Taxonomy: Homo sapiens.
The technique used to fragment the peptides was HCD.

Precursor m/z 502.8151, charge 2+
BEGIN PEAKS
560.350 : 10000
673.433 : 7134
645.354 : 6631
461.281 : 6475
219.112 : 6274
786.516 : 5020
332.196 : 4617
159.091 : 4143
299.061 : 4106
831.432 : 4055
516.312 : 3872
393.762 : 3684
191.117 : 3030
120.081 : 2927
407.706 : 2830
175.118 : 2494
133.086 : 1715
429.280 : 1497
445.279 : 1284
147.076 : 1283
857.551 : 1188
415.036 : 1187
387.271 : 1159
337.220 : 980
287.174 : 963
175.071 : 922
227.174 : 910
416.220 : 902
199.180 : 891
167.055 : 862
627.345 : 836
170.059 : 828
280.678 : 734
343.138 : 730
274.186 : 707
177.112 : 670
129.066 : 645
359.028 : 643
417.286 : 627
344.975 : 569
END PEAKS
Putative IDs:
* FALLVGTKR | high
Mods: none; Chemical formula: C47H81N13O11; Calculated monoisotopic mass: 1003.6179 Da; Error: -2.2 ppm; Backbone bonds with an ion: 6 of 8; From protein: Ubiquitin carboxyl-terminal hydrolase 25 (USP25, Q9UHP3); Protein's organism: Homo sapiens
Peak assignments: 120.081 -> F immonium; 175.118 -> y1; 191.117 -> a2; 199.180 -> internal-LL-CO; 219.112 -> b2; 227.174 -> internal-LL; 280.678 -> y5++; 332.196 -> b3; 337.220 -> y6++; 393.762 -> y7++; 417.286 -> a4; 429.280 -> y8++; 445.279 -> b4; 461.281 -> y4; 560.350 -> y5; 673.433 -> y6; 786.516 -> y7; 857.551 -> y8
Likely also present: SSWEELVR, 2+, precursor 503.25. Ions: 175.071 -> b2; 274.186 -> y2; 387.271 -> y3; 516.312 -> y4; 645.354 -> y5; 831.432 -> y6